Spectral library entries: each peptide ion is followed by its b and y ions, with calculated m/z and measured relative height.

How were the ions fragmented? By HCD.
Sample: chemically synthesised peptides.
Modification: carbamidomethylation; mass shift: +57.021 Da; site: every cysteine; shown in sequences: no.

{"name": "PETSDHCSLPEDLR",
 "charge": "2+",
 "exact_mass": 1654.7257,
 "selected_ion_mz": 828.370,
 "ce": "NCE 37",
 "moz": [175.119, 227.103, 288.203, 328.150, 403.230, 530.209, 563.769, 621.283, 629.325, 667.268, 715.322, 742.409, 779.844, 827.299, 829.441, 914.331, 989.472, 1027.415, 1126.531, 1241.558, 1328.590, 1368.537, 1429.638],
 "rel_int": [16, 19, 100, 4, 6, 8, 7, 4, 35, 11, 6, 7, 1, 7, 21, 5, 30, 7, 20, 5, 4, 3, 3],
 "assignment": ["y1", "b2", "y2", "b3", "y3", "b5", "y9^2+", "y10^2+", "y5", "b6", "y12^2+", "y6", "y13^2+", "b7", "y7", "b8", "y8", "b9", "y9", "y10", "y11", "b12", "y12"]}

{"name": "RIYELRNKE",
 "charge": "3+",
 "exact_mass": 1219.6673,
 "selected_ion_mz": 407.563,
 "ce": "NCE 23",
 "moz": [270.192, 273.653, 281.653, 330.195, 394.717, 433.256, 532.790, 546.299, 562.298, 659.383, 675.382, 951.489],
 "rel_int": [8, 16, 7, 41, 3, 30, 8, 55, 100, 9, 28, 3],
 "assignment": ["b2", "y4^2+", "b4^2+", "y5^2+", "y6^2+", "b3", "y8^2+", "y4", "b4", "y5", "b5", "y7"]}

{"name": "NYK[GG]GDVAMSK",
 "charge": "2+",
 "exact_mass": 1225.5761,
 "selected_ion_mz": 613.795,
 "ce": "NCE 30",
 "moz": [147.113, 234.145, 278.114, 365.185, 436.222, 475.242, 520.251, 535.291, 556.774, 650.318, 707.339, 791.368, 862.405, 949.477, 993.446],
 "rel_int": [8, 22, 10, 14, 15, 19, 37, 15, 60, 8, 100, 3, 5, 55, 5],
 "assignment": ["y1", "y2", "b2", "y3", "y4", "y8^2+", "b3", "y5", "y9^2+", "y6", "y7", "b6", "b7", "y8", "b8"]}

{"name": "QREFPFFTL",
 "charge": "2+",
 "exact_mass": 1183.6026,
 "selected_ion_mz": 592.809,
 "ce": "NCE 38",
 "moz": [132.102, 233.150, 281.143, 285.167, 329.669, 403.203, 414.210, 561.278, 658.331, 805.399, 952.468, 1053.515],
 "rel_int": [24, 62, 7, 9, 18, 3, 18, 87, 8, 100, 30, 3],
 "assignment": ["y1", "y2", "b4^2+", "b2", "b5^2+", "b6^2+", "b3", "b4", "b5", "b6", "b7", "b8"]}

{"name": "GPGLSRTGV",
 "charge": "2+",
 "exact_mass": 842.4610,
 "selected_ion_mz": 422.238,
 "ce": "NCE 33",
 "moz": [118.086, 155.081, 175.108, 212.103, 276.155, 363.698, 393.727, 432.257, 519.289, 632.373, 689.394, 726.389],
 "rel_int": [2, 18, 1, 15, 2, 2, 19, 4, 44, 16, 100, 1],
 "assignment": ["y1", "b2", "y2", "b3", "y3", "b8^2+", "y8^2+", "y4", "y5", "y6", "y7", "b8"]}

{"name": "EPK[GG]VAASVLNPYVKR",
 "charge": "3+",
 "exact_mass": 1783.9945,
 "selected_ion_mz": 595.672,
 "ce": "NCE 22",
 "moz": [175.119, 303.214, 331.703, 388.724, 445.266, 448.745, 469.241, 494.801, 505.287, 538.317, 568.309, 573.835, 609.354, 658.888, 662.398, 692.367, 776.441, 779.957, 797.415, 889.525, 896.484],
 "rel_int": [6, 3, 38, 26, 27, 5, 5, 7, 4, 13, 3, 16, 65, 41, 100, 10, 62, 14, 4, 21, 11],
 "assignment": ["y1", "y2", "y5^2+", "y6^2+", "y7^2+", "b8^2+", "b3", "y8^2+", "b9^2+", "y9^2+", "b4", "y10^2+", "y11^2+", "y12^2+", "y5", "b12^2+", "y6", "y13^2+", "b7", "y7", "b8"]}

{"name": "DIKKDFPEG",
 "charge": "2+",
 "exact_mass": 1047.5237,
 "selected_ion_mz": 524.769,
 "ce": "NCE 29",
 "moz": [205.082, 229.118, 302.135, 410.714, 422.732, 449.203, 467.256, 485.308, 487.253, 600.335, 692.325, 747.404, 820.420, 844.456],
 "rel_int": [3, 17, 53, 39, 13, 10, 100, 2, 47, 8, 18, 25, 39, 1],
 "assignment": ["y2", "b2", "y3", "y7^2+", "b7^2+", "y4", "y8^2+", "b4", "b8^2+", "b5", "y6", "b6", "y7", "b7"]}

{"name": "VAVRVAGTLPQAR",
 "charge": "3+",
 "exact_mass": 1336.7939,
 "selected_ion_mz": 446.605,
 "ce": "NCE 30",
 "moz": [171.113, 175.119, 236.137, 246.156, 292.679, 327.208, 374.215, 426.282, 471.267, 525.351, 534.817, 584.352, 596.388, 619.870, 653.409, 742.421, 754.457, 813.458, 867.541],
 "rel_int": [6, 7, 30, 5, 1, 1, 11, 2, 100, 1, 2, 28, 2, 34, 8, 3, 32, 2, 6],
 "assignment": ["b2", "y1", "y4^2+", "y2", "y5^2+", "b7^2+", "y3", "b4", "y4", "b5", "y10^2+", "y5", "b6", "y12^2+", "b7", "y7", "b8", "y8", "b9"]}

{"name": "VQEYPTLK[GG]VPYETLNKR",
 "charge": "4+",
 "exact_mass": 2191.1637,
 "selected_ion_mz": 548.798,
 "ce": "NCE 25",
 "moz": [175.119, 228.134, 316.198, 340.854, 357.177, 373.877, 417.257, 454.589, 462.251, 492.284, 510.777, 520.240, 537.285, 558.318, 560.311, 586.819, 612.672, 631.389, 635.346, 655.686, 673.358, 681.380, 698.372, 718.341, 737.922, 760.431, 781.398, 788.446, 831.425, 836.973, 918.504, 923.495, 1020.547, 1172.631],
 "rel_int": [6, 36, 15, 3, 15, 3, 5, 18, 3, 12, 100, 10, 7, 94, 50, 3, 20, 11, 7, 13, 4, 43, 17, 7, 21, 14, 6, 14, 5, 49, 6, 4, 21, 2],
 "assignment": ["y1", "b2", "y5^2+", "y8^3+", "b3", "y9^3+", "y3", "y10^3+", "y7^2+", "y11^3+", "y8^2+", "b4", "b8^2+", "y13^3+", "y9^2+", "b9^2+", "y14^3+", "y5", "b10^2+", "y15^3+", "b16^3+", "y10^2+", "y16^3+", "b6", "y11^2+", "y6", "b12^2+", "y12^2+", "b7", "y13^2+", "y14^2+", "y7", "y8", "b9"]}

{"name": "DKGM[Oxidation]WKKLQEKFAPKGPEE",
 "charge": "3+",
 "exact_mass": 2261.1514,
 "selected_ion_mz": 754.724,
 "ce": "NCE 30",
 "moz": [148.060, 244.129, 277.103, 301.151, 374.156, 431.177, 448.186, 501.766, 502.273, 559.272, 566.288, 630.317, 630.824, 634.265, 656.325, 686.859, 694.871, 727.362, 750.906, 768.406, 803.924, 814.954, 874.430, 890.455, 907.994, 916.498, 945.009, 1002.525, 1003.539, 1010.022, 1131.568, 1260.641],
 "rel_int": [14, 19, 5, 7, 35, 40, 9, 7, 9, 9, 9, 7, 14, 5, 100, 12, 37, 63, 12, 12, 28, 16, 53, 7, 21, 14, 7, 16, 16, 28, 12, 7],
 "assignment": ["y1", "b2", "y2", "b3", "y3", "y4", "b4", "y9^2+", "b8^2+", "y5", "y10^2+", "y11^2+", "b10^2+", "b5", "y6", "y12^2+", "b11^2+", "y7", "y13^2+", "b12^2+", "b13^2+", "y14^2+", "y8", "b7", "y15^2+", "b15^2+", "b16^2+", "y9", "b8", "y17^2+", "y10", "b10"]}

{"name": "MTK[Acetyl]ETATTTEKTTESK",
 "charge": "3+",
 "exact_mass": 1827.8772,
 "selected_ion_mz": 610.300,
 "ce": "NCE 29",
 "moz": [147.113, 233.095, 234.145, 347.193, 363.187, 403.201, 411.714, 462.238, 464.235, 512.761, 532.244, 563.285, 565.283, 598.804, 633.291, 649.328, 693.378, 704.328, 713.849, 798.902, 822.420, 849.426, 923.468, 1024.516, 1125.563, 1196.600, 1297.648, 1426.691],
 "rel_int": [9, 21, 41, 2, 4, 10, 1, 5, 5, 7, 7, 12, 15, 14, 2, 46, 14, 2, 89, 100, 11, 59, 17, 16, 15, 9, 11, 2],
 "assignment": ["y1", "b2", "y2", "y6^2+", "y3", "b3", "y7^2+", "y8^2+", "y4", "y9^2+", "b4", "y10^2+", "y5", "y11^2+", "b5", "y12^2+", "y6", "b6", "y13^2+", "y14^2+", "y7", "y15^2+", "y8", "y9", "y10", "y11", "y12", "y13"]}

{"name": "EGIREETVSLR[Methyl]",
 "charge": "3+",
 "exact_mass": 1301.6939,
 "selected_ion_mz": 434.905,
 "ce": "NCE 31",
 "moz": [189.135, 195.129, 244.663, 302.219, 389.251, 488.319, 502.280, 558.822, 585.299, 587.333, 589.367, 714.342, 718.409, 815.389],
 "rel_int": [20, 2, 2, 12, 100, 33, 6, 5, 1, 15, 16, 4, 1, 5],
 "assignment": ["y1", "y3^2+", "y4^2+", "y2", "y3", "y4", "y8^2+", "y9^2+", "b5", "y10^2+", "y5", "b6", "y6", "b7"]}

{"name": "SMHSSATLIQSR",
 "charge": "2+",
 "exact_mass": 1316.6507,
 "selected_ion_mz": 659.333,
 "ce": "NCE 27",
 "moz": [356.139, 390.210, 443.171, 503.294, 530.203, 550.296, 601.240, 615.817, 616.378, 717.425, 788.462, 815.372, 875.495, 928.456, 962.527, 1099.585],
 "rel_int": [25, 6, 9, 6, 3, 100, 3, 3, 3, 12, 12, 3, 28, 3, 53, 6],
 "assignment": ["b3", "y3", "b4", "y4", "b5", "y10^2+", "b6", "y11^2+", "y5", "y6", "y7", "b8", "y8", "b9", "y9", "y10"]}

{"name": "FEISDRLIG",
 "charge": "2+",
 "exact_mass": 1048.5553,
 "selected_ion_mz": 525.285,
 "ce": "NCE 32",
 "moz": [189.123, 277.118, 374.685, 390.202, 431.227, 458.309, 573.336, 660.367, 748.362, 773.452, 861.446, 902.494],
 "rel_int": [3, 49, 2, 2, 1, 8, 8, 65, 7, 100, 11, 21],
 "assignment": ["y2", "b2", "b6^2+", "b3", "b7^2+", "y4", "y5", "y6", "b6", "y7", "b7", "y8"]}